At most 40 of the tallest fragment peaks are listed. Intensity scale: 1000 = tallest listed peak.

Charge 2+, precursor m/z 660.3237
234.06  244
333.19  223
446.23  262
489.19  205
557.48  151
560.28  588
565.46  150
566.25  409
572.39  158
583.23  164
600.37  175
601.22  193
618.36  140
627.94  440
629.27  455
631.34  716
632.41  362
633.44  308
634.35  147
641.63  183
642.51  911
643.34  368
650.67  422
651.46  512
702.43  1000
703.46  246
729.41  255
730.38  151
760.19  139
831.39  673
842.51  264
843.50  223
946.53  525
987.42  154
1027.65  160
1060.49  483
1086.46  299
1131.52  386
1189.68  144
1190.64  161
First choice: TSANDEAANLVSK
Confidence: firm, 99%
Other contenders: n/a
Elemental formula: C53H90N16O23; Neutral mass: 1318.633 Da
Peak assignments: 234.06 y2, 333.19 y3, 446.23 y4, 560.28 y5, 631.34 y6, 702.43 y7, 831.39 y8, 946.53 y9, 1060.49 y10, 1131.52 y11, 566.25 y11++, 489.19 b5, 760.19 b8, 987.42 b10, 1086.46 b11, 557.48 y11-H2O++, 601.22 b6-NH3, 651.46 precursor-H2O++, 632.41 y6 M+1, 703.46 y7 M+1

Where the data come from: Digestion was done with trypsin. The instrument was LTQ Orbitrap Velos, and the fragmentation method was CID. The fragment scans are low resolution (about ±0.5 m/z).